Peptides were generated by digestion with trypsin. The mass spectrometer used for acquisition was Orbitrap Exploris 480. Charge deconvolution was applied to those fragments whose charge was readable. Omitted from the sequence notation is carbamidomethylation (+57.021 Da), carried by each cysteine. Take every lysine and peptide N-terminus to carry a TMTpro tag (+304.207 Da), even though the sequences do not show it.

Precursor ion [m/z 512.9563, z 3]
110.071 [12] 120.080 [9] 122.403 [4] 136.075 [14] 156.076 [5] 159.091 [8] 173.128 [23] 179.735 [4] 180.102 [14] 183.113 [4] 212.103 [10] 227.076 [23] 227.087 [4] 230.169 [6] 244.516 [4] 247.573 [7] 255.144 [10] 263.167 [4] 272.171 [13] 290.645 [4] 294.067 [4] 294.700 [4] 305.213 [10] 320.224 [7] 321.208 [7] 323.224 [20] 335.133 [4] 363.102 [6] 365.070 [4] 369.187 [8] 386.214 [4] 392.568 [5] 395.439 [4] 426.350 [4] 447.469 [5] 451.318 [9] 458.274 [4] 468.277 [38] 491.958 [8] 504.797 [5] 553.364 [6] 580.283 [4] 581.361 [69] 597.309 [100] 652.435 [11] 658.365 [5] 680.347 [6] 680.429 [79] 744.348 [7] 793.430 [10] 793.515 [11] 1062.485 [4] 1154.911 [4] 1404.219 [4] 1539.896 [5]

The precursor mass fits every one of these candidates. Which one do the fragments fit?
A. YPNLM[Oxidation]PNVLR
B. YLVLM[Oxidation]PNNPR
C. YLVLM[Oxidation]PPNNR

Choice B, YLVLM[Oxidation]PNNPR. Ion matches (b and y): 1 for A, 8 for B and 6 for C.

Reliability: 99%
Marked peaks:
597.31	y_5
680.43	b_3
581.36	b_2
468.28	b_1
136.08	imm Y
272.17	y_2
652.44	a_3
793.52	b_4
255.14	y_2-NH3
793.43	y_7-CH4SO
212.10	int PN
305.21	whole tag
369.19	y_3-NH3
744.35	y_6
553.36	a_2
680.35	y_6-CH4SO
386.21	y_3
290.65	y_5-NH3++
580.28	y_5-NH3